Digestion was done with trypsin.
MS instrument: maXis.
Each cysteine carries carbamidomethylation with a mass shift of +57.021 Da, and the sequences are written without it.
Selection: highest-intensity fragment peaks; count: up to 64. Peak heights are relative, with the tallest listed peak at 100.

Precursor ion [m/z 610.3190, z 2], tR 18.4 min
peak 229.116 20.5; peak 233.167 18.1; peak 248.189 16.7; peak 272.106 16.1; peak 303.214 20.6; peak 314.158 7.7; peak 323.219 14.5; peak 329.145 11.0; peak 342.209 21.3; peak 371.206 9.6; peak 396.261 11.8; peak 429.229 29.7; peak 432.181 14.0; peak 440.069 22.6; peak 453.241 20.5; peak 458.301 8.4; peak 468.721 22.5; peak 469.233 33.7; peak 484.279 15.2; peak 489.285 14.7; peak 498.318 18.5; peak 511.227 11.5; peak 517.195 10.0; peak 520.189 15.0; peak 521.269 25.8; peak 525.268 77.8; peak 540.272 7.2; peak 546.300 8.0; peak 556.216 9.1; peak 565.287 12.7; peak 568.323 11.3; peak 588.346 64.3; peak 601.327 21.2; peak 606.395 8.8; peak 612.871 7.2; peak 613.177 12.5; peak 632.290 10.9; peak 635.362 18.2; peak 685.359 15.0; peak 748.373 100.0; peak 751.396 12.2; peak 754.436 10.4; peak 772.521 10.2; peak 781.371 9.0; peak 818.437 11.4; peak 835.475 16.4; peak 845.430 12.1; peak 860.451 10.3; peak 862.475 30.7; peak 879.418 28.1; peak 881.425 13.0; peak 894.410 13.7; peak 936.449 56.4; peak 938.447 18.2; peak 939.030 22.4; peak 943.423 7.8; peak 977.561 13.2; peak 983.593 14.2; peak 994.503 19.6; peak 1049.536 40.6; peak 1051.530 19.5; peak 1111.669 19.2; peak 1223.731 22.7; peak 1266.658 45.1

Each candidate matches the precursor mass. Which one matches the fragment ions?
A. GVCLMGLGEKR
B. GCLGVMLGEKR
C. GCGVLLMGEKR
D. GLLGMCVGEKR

Candidate D.

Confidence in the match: 99%
Peak identities: 303.214 is y2+; 489.285 is y4+; 588.346 is y5+; 748.373 is y6+; 879.418 is y7+; 936.449 is y8+; 468.721 is y8++; 1049.536 is y9+; 525.268 is y9++; 632.290 is b6+